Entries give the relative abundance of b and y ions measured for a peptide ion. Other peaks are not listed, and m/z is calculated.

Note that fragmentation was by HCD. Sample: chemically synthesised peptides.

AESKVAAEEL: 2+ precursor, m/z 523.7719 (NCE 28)
132.102 999 y1
201.087 783 b2
261.145 250 y2
288.119 45 b3
329.182 23 b7(2+)
390.187 57 y3
393.703 136 b8(2+)
416.214 79 b4
458.225 148 b9(2+)
461.224 45 y4
515.282 397 b5
532.261 34 y5
586.320 636 b6
631.330 34 y6
657.357 397 b7
759.425 102 y7
786.399 919 b8
846.457 715 y8
915.442 749 b9
975.499 45 y9

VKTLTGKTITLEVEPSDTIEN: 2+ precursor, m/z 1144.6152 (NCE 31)
133.061 30 y1
228.171 140 b2
262.103 150 y2
329.218 80 b3
375.187 70 y3
442.302 40 b4
476.235 60 y4
543.350 90 b5
600.372 40 b6
643.390 50 b12(2+)
678.294 20 y6
692.924 80 b13(2+)
728.466 180 b7
775.347 999 y7
829.514 90 b8
849.488 20 b16(2+)
904.389 160 y8
907.001 80 b17(2+)
942.598 260 b9
957.525 90 b18(2+)
1003.458 40 y9
1014.067 70 b19(2+)
1043.646 140 b10
1078.589 70 b20(2+)
1132.500 20 y10
1156.730 280 b11
1285.773 250 b12
1384.841 350 b13
1513.884 669 b14
1812.995 20 b17

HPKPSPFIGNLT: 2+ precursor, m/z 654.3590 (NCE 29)
120.066 60 y1
233.150 240 y2
235.119 310 b2
347.193 20 y3
363.214 50 b3
396.214 130 b7(2+)
404.214 40 y4
452.756 240 b8(2+)
481.266 180 b9(2+)
517.298 60 y5
537.303 20 y10(2+)
538.288 999 b10(2+)
547.299 70 b5
585.830 350 y11(2+)
594.830 659 b11(2+)
761.419 50 y7
791.420 140 b7
904.504 220 b8
945.504 60 y9
961.525 130 b9
1073.599 40 y10
1075.568 320 b10
1170.652 110 y11
1188.652 10 b11

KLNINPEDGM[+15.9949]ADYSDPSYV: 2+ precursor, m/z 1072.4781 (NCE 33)
242.186 40 b2
281.150 549 y2
356.229 70 b3
368.182 100 y3
465.234 999 y4
469.313 190 b4
491.254 20 b9(2+)
564.771 20 b10(2+)
580.261 70 y5
583.356 320 b5
657.803 50 b12(2+)
680.409 40 b6
739.335 30 b13(2+)
809.452 120 b7
924.479 310 b8
981.500 50 b9
1128.535 60 b10
1199.573 50 b11
1314.599 110 b12
1477.663 30 b13
1679.722 20 b15

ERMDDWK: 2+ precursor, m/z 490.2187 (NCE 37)
147.113 190 y1
286.151 60 b2
333.192 250 y2
417.191 20 b3
448.219 20 y3
532.218 240 b4
647.245 999 b5
694.286 20 y5
833.325 50 b6

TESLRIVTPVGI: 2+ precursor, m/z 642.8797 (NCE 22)
132.102 50 y1
189.123 400 y2
231.098 120 b2
288.192 20 y3
318.130 20 b3
385.245 999 y4
450.761 90 b8(2+)
486.292 549 y5
499.287 380 b9(2+)
548.822 400 b10(2+)
577.332 340 b11(2+)
585.361 20 y6
587.315 30 b5
698.445 10 y7
700.399 40 b6
799.467 460 b7
854.546 20 y8
900.515 769 b8
1054.662 90 y10
1096.636 330 b10
1153.658 90 b11

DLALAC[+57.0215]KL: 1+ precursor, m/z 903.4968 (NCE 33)
229.118 380 b2
260.197 270 y2
300.155 999 b3
413.239 320 b4
420.228 390 y3
484.277 200 b5
491.265 230 y4
604.349 90 y5
644.307 30 b6
675.386 60 y6
772.402 10 b7
788.470 30 y7

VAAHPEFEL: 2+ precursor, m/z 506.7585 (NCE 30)
132.102 999 y1
171.113 180 b2
242.150 60 b3
261.145 40 y2
303.156 60 b6(2+)
376.690 50 b7(2+)
379.209 549 b4
408.213 30 y3
441.211 60 b8(2+)
476.262 20 b5
605.304 300 b6
634.308 140 y5
752.373 569 b7
842.404 50 y7
881.415 819 b8
913.441 100 y8

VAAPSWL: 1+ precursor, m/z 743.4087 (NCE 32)
171.113 160 b2
242.150 120 b3
318.181 629 y2
405.213 140 y3
502.266 999 y4
573.303 240 y5
612.314 60 b6

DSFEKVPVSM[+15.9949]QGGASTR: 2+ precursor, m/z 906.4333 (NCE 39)
175.119 461 y1
203.066 307 b2
276.167 154 y2
350.135 538 b3
479.177 461 b4
491.257 77 y5
548.279 230 y6
553.767 77 y11(2+)
607.272 154 b5
676.337 307 y7
706.341 922 b6
910.405 154 y9
1106.526 999 y11
1205.594 154 y12

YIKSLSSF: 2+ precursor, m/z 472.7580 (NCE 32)
166.086 999 y1
253.118 450 y2
277.155 130 b2
340.150 50 y3
492.282 80 b4
605.366 30 b5
668.361 669 y6
692.398 50 b6
779.430 60 b7
781.445 130 y7

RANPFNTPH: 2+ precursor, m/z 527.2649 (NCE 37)
156.077 999 y1
220.124 30 b4(2+)
228.146 40 b2
253.130 879 y2
293.658 60 b5(2+)
342.188 519 b3
350.680 20 b6(2+)
354.177 30 y3
401.204 110 b7(2+)
439.241 50 b4
468.220 30 y4
586.310 350 b5
700.353 559 b6
712.341 50 y6
801.400 539 b7
898.453 30 b8